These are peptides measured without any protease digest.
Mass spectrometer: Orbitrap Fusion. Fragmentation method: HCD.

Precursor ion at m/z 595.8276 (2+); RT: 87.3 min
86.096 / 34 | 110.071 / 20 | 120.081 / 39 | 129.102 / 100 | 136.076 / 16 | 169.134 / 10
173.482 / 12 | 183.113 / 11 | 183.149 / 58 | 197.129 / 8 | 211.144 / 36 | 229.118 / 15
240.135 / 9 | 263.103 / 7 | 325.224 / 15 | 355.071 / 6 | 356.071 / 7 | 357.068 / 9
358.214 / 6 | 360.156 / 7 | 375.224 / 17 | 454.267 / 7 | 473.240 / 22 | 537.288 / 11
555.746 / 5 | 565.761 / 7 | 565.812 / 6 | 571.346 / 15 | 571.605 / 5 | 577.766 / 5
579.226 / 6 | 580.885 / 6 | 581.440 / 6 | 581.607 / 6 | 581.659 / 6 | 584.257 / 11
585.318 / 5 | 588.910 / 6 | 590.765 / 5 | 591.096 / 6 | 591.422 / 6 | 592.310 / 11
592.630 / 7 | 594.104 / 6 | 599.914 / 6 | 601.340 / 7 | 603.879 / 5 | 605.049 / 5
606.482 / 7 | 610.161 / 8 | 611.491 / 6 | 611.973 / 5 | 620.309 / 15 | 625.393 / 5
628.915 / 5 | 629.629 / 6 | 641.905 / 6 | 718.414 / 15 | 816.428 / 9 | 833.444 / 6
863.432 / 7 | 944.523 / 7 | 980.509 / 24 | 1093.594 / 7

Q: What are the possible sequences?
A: PLFDFPVKEV
Conf.: 99%

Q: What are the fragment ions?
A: y3 = 375.22; y5 = 571.35; y6 = 718.41; y7 = 833.44; y8 = 980.51; y9 = 1093.59; b2 = 211.14; b3 = 358.21; b4 = 473.24; b5 = 620.31; b7 = 816.43; b8 = 944.52; b9++ = 537.29; y2-H2O = 229.12; a2 = 183.15; a5 = 592.31; int(PV-CO) = 169.13; int(PV) = 197.13; int(FD) = 263.10; int(PVK) = 325.22; int(DFP) = 360.16; int(PVKE) = 454.27; L/I immonium = 86.10; F immonium = 120.08